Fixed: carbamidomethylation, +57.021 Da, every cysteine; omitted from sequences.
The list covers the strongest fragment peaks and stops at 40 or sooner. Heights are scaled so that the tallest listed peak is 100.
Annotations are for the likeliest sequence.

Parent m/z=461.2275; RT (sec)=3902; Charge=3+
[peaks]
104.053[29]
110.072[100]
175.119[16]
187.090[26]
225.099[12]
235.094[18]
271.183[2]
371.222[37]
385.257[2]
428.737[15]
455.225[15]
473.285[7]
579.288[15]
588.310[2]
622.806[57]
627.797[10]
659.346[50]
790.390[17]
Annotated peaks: 175.119 (y1 +R); 385.257 (y3 +PI); 271.183 (y4++ +R); 371.222 (y6++ +AE); 428.737 (y7++ +D); 579.288 (y9++ +WD); 622.806 (y10++ +S); 225.099 (b2 +HS); 455.225 (p-H2O+++); 110.072 (immonium H)
Interpretation: HSWDDAERPIR (90%)
Mods: none | Chemical formula: C59H88N20O19 | Calculated mass: 1380.6535 Da | Mass error: +5.2 ppm | Intensity explained: 63% | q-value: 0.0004 | Protein's organism: Pseudomonas putida | Measured neutral mass: 1380.661 Da
Apparently also in the isolation window: MMADNALR, charge 2, m/z 461.22; its peaks: 473.285 (y4); 588.310 (y5); 659.346 (y6); 790.390 (y7)

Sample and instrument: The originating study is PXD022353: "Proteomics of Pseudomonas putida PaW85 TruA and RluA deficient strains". The sample analysed here came from Pseudomonas putida KT2440. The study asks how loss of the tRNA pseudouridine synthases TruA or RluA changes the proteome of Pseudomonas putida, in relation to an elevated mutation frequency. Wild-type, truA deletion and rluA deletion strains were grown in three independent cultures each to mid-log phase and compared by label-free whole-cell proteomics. Cells grown in M9 glucose + casamino acids to mid-log (OD580 ~1.0); whole-cell proteome trypsin digested; label-free LC-MS/MS on Agilent 1200 nanoLC with LTQ Orbitrap XL; MaxQuant/Perseus quantification. Sample conditions: strain: PaW85 (KT2440 isogenic); material: whole cells; genotype: wild type; medium: M9 glucose + casamino acids; time: mid-log phase. Digestion: trypsin. Instrument of acquisition: LTQ Orbitrap XL.